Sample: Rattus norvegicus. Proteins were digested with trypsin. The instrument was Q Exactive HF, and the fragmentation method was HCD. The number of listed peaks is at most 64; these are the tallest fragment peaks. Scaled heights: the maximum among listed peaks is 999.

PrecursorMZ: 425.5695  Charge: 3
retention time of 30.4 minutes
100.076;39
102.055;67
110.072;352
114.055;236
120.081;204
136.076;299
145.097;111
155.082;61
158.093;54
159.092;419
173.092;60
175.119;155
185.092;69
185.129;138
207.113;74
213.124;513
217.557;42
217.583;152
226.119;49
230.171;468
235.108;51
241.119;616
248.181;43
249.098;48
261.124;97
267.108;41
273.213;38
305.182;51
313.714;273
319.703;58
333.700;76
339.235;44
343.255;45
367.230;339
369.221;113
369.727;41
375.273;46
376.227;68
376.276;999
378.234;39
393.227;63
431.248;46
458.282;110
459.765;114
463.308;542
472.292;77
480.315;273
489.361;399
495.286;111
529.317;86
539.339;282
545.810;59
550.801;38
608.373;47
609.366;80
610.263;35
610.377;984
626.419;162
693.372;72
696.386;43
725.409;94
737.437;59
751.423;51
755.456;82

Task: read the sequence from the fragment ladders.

The precursor at m/z 425.5695, charge 3+, has a neutral mass of 1273.687 Da.

y ladder from the C-terminus, baseline water + proton = 19.018:
y1 376.276: +357.258 = K(+229.16)
y2 489.361: +113.085 = L/I
y3 626.419: +137.058 = H
y4 755.456: +129.037 = E
MH+ minus the last y ion: 519.24 = residues left unassigned

b ions: N-terminus first, starting mass one proton (1.007):
b1 114.055: +113.048 = A with the terminal +42.01
b2 185.092: +71.037 = A

Joining the ladders at b 185.092 and y 755.456: 335.15 = residues left unassigned

So far the sequence reads (ac)-AA<335.15>EHLK(tmt), with masses in place of the unread parts. Each L may be isoleucine.

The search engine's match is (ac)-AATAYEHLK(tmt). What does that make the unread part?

The gap of 335.15 is TAY, calculated 335.148.
Its calculated mass is 1273.687 Da, and the precursor gives 1273.687.

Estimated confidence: secure, 99%
Explained peaks: {"376.276": "y1", "489.361": "y2", "626.419": "y3", "313.714": "y3^2", "755.456": "y4", "378.234": "y4^2", "459.765": "y5^2", "495.286": "y6^2", "545.810": "y7^2", "114.055": "b1", "185.092": "b2", "369.727": "y4-NH3^2", "102.055": "imm E", "110.072": "imm H", "136.076": "imm Y", "230.171": "cleaved tag"}